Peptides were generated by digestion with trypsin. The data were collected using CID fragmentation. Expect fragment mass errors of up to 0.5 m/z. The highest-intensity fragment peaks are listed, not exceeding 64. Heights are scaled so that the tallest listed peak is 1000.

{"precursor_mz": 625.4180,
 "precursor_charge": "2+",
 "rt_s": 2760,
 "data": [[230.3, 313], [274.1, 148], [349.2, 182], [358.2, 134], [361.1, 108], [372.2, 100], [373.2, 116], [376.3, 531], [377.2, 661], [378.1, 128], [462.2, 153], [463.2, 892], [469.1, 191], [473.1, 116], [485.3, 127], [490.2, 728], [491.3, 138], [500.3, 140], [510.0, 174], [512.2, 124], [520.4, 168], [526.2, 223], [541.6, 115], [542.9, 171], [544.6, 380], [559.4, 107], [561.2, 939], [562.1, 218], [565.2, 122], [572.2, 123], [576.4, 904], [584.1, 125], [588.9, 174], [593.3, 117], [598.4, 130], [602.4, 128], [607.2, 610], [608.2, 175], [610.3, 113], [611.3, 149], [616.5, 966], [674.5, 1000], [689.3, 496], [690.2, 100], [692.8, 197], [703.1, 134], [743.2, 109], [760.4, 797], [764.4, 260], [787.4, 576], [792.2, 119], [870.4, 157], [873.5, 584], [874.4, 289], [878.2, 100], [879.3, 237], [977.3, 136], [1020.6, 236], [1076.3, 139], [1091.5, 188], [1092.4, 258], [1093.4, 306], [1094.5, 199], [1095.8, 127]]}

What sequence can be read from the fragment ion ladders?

The precursor at m/z 625.4180, charge 2+, has a neutral mass of 1248.821 Da.

Take water plus a proton (19.018) as the start and read the y series from the C-terminus:
y1 376.3: +357.3 = K(+229.16)
y2 463.2: +86.9 = S
y3 576.4: +113.2 = L/I
y4 689.3: +112.9 = L/I
y5 760.4: +71.1 = A
y6 873.5: +113.1 = L/I
From the last y ion to the intact peptide (MH+): 376.3 = F with the terminal +229.16

b ions read from the N-terminal end; the starting point is a proton (1.007):
b1 377.2: +376.2 = F with the terminal +229.16
b2 490.2: +113.0 = L/I
b3 561.2: +71.0 = A
b4 674.5: +113.3 = L/I
b5 787.4: +112.9 = L/I
Last b ion to whole peptide (MH+, less water): 444.4 = a gap that may be K(+229.16) + S (this step gives no order)

The peptide assignment is [TMT6plex]-FLALISK[TMT6plex], for which the calculated mass is 1248.821 Da. The ladders do not distinguish L from I.

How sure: near certain, 99%
Fragment ions: 349.2: a1, 358.2: y1-H2O, 376.3: y1, 377.2: b1, 378.1: b1 iso1, 462.2: a2, 463.2: y2, 490.2: b2, 491.3: b2 iso1, 561.2: b3, 562.1: b3 iso1, 576.4: y3, 616.5: precursor-H2O++, 674.5: b4, 689.3: y4, 690.2: y4 iso1, 760.4: y5, 787.4: b5, 873.5: y6